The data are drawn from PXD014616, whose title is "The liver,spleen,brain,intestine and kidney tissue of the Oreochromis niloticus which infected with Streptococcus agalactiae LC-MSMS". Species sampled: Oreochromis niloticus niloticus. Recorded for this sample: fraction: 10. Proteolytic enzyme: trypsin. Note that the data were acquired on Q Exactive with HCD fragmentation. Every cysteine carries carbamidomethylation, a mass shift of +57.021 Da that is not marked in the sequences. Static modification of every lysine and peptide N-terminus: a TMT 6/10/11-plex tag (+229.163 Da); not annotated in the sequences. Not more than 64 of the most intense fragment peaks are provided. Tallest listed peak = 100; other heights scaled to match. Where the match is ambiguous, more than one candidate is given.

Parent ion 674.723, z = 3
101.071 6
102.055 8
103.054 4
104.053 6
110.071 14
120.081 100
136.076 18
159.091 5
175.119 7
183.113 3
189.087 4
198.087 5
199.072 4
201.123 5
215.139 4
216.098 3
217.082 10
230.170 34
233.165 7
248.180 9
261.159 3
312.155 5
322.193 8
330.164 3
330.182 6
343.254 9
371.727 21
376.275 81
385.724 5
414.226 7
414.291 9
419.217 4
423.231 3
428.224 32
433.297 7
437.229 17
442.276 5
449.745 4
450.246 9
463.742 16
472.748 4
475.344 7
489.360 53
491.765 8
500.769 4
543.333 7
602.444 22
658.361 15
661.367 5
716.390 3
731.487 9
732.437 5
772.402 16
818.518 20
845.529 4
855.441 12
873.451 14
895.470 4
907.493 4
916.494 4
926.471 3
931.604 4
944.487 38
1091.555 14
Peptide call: LAEDNTAFLSELLK (high)
Modified residues: only the fixed ones
Elemental formula: C86[13C]8H154N18[15N]2O28
Monoisotopic mass: 2021.1451 Da
Matched intensity: 67%
Backbone bonds with an ion: 13 of 13
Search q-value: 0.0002
Species: Oreochromis niloticus
Residues whose order the peaks leave open: none
Ions assigned: {"y1": 376.275, "y2": 489.360, "y3": 602.444, "y4": 731.487, "y5": 818.518, "y6": 931.604, "b1": 343.254, "b2": 414.291, "b3": 543.333, "b4": 658.361, "b5": 772.402, "b6": 873.451, "b7": 944.487, "b8": 1091.555, "b6-H2O": 855.441, "b7-H2O": 926.471, "a7": 916.494, "internal LS-H2O": 183.113, "internal SE-CO": 189.087, "internal NT-H2O": 198.087, "internal SE-H2O": 199.072, "internal LS": 201.123, "internal NT": 216.098, "internal SE": 217.082, "internal FL-CO": 233.165, "internal FL": 261.159, "internal LSE-H2O": 312.155, "internal LSE": 330.164, "imm. E": 102.055, "imm. F": 120.081, "cleaved tag": 230.170}